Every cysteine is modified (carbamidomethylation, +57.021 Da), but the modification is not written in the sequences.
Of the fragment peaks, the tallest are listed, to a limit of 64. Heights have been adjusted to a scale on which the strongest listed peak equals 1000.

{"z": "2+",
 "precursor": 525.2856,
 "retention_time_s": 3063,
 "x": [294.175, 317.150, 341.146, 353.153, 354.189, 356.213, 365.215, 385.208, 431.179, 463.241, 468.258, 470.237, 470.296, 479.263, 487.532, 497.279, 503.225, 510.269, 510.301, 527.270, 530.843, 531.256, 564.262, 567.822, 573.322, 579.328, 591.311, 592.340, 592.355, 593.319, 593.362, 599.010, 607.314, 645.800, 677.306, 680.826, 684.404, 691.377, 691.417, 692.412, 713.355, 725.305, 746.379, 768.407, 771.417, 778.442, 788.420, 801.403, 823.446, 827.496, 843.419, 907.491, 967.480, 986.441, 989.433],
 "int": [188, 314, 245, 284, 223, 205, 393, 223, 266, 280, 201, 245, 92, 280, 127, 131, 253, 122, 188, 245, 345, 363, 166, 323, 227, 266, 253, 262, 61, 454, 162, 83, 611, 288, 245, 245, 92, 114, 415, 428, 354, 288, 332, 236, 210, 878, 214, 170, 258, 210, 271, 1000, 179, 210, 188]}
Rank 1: AAESVINAFK
Certainty: confident, 99%
Mods: none; Chemical formula: C47H76N12O15; Matched intensity: 25%; Bonds covered: 7 of 9; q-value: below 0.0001; Measured neutral mass: 1048.557 Da; Residues the ladder does not order: F9-K10
What each peak is: y2 +FK 294.18, y3 +A 365.22, y4 +N 479.26, y5 +I 592.34, y6 +V 691.42, y7 +S 778.44, y8 +E 907.49, b4-18 341.15

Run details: Organism: Flavobacterium johnsoniae. The peptides result from digestion with trypsin. The instrument in this experiment was timsTOF Pro.